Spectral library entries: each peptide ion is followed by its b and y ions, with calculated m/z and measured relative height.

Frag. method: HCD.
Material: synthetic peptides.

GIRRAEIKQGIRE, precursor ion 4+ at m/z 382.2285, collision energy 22
148.060/2% (y1),
242.161/2% (b4++),
301.666/11% (y5++),
304.162/11% (y2),
308.863/5% (b8+++),
342.201/35% (b6++),
351.549/29% (b9+++),
370.556/5% (b10+++),
398.743/26% (b7++),
408.251/2% (b11+++),
417.246/8% (y3),
422.256/5% (y7++),
460.285/3% (b12+++),
462.791/100% (b8++),
474.267/61% (y4),
522.296/3% (y9++),
526.820/2% (b9++),
602.326/11% (y5)

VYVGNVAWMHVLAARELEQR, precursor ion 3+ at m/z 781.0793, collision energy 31
175.119/7% (y1),
263.139/59% (b2),
303.178/18% (y2),
362.207/4% (b3),
533.272/5% (b5),
543.307/3% (y9++),
545.304/2% (y4),
592.841/3% (y10++),
632.340/3% (b6),
661.370/12% (y11++),
726.891/17% (y12++),
819.930/39% (y13++),
855.449/88% (y14++),
889.457/2% (b8),
904.983/23% (y15++),
955.509/2% (b17++),
962.005/20% (y16++),
990.515/100% (y17++),
1040.049/80% (y18++),
1121.581/9% (y19++)

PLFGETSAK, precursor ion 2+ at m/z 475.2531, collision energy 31
147.113/12% (y1),
211.144/38% (b2),
218.150/7% (y2),
305.182/7% (y3),
358.213/4% (b3),
406.230/11% (y4),
535.272/4% (y5),
544.277/2% (b5),
592.294/28% (y6),
645.324/1% (b6),
739.362/100% (y7),
852.446/39% (y8)

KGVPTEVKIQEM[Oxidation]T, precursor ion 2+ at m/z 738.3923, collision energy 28
186.124/9% (b2),
267.101/18% (y2),
285.192/100% (b3),
396.144/9% (y3),
524.202/9% (y4),
596.300/18% (y10++),
605.346/9% (b11++),
612.335/9% (b6),
645.834/5% (y11++),
678.863/23% (b12++),
711.404/23% (b7),
765.381/14% (y6),
839.499/9% (b8),
864.450/9% (y7),
952.583/14% (b9),
1080.641/9% (b10),
1094.540/5% (y9),
1191.593/45% (y10),
1209.684/5% (b11)

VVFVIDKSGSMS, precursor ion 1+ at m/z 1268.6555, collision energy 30
199.144/23% (b2),
346.213/100% (b3),
445.281/53% (b4),
558.365/15% (b5),
596.271/29% (y6),
673.392/12% (b6),
711.298/23% (y7),
801.487/5% (b7),
824.382/19% (y8),
888.519/25% (b8),
923.450/8% (y9),
945.540/5% (b9),
1032.572/7% (b10),
1070.519/7% (y10)